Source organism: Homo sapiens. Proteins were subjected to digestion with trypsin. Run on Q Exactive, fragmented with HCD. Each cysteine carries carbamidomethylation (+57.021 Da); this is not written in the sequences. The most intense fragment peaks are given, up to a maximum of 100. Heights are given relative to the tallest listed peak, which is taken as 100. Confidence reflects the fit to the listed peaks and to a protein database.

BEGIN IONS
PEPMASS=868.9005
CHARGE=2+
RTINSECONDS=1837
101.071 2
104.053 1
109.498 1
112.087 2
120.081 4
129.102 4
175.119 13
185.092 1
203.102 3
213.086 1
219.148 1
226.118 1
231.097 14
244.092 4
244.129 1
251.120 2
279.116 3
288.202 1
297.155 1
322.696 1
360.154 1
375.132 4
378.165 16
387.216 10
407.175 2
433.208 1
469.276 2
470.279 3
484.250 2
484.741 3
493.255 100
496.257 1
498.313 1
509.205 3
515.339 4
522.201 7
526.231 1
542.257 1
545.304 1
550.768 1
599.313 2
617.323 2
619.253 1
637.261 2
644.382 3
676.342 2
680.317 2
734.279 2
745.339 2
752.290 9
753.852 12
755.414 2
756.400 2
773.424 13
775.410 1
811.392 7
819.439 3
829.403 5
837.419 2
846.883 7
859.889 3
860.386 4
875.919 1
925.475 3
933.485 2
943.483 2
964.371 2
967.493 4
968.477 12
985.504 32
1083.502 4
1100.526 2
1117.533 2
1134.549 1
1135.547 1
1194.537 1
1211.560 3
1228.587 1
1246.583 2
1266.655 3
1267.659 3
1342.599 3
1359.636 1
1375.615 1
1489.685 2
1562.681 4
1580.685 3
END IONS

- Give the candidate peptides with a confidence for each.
  TEFMQDPDEEALRR (prob. 0.99)

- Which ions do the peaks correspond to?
  175.119 y1, 515.339 y4, 644.382 y5, 773.424 y6, 985.504 y8, 493.255 y8^2+, 1100.526 y9, 550.768 y9^2+, 1228.587 y10, 1359.636 y11, 680.317 y11^2+, 753.852 y12^2+, 231.097 b2, 378.165 b3, 509.205 b4, 637.261 b5, 752.290 b6, 964.371 b8, 1562.681 b13, 498.313 y4-NH3, 755.414 y6-H2O, 756.400 y6-NH3, 967.493 y8-H2O, 968.477 y8-NH3, 484.250 y8-H2O^2+, 484.741 y8-NH3^2+, 1083.502 y9-NH3, 542.257 y9-NH3^2+, 1211.560 y10-NH3, 1342.599 y11-NH3, 745.339 y12-NH3^2+, 213.086 b2-H2O, 360.154 b3-H2O, 619.253 b5-H2O, 734.279 b6-H2O, 203.102 a2, 859.889 prec-H2O^2+, 860.386 prec-NH3^2+, 244.092 internal QD, 251.120 internal FM-CO, 279.116 internal FM, 375.132 internal MQD, 407.175 internal FMQ, 522.201 internal FMQD, 101.071 Q immonium, 104.053 M immonium, 112.087 R-NH3 immonium, 120.081 F immonium

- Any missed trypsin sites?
  1 altogether: after R13.

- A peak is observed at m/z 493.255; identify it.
  For m/z 493.255, the assignment is y8^2+: the last 8 residues (PDEEALRR), charge 2+.

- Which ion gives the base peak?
  Peak at m/z 493.255, assigned y8^2+: the last 8 residues (PDEEALRR), charge 2+.

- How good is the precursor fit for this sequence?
  Taking 868.8991 as the calculated m/z, the error equals +1.7 ppm.